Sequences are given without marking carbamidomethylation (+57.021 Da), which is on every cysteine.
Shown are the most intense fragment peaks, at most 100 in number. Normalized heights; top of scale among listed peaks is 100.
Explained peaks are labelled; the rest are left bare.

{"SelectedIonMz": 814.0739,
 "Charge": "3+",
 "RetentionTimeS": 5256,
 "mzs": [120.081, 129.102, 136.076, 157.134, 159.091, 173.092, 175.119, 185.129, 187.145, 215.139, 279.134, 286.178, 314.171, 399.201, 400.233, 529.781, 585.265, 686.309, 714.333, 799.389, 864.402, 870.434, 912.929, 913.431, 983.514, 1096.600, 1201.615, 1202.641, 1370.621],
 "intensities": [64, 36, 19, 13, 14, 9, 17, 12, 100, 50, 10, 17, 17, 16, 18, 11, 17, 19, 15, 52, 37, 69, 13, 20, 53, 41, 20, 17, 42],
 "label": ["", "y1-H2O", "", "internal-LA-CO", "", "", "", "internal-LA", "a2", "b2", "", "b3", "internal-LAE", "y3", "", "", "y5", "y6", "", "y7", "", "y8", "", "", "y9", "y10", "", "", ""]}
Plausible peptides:
1) TLAENSGLDTQDVIIALTGEHDK, probability 90%
Elemental formula: C103H170N28O40
Calculated monoisotopic mass: 2439.2129 Da
Precursor mass error: -5.3 ppm
Intensity explained: 61%
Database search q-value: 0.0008
Measured neutral mass: 2439.200 Da
Stretches of unproven order: T1-L2, E4-V13, G19-E20, H21-K23

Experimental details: The sample was obtained from Solanum lycopersicum. The sample: strain: Micro-Tom; material: stamens from 10 mm floral buds. Proteolytic enzyme: trypsin. Instrument: Q Exactive.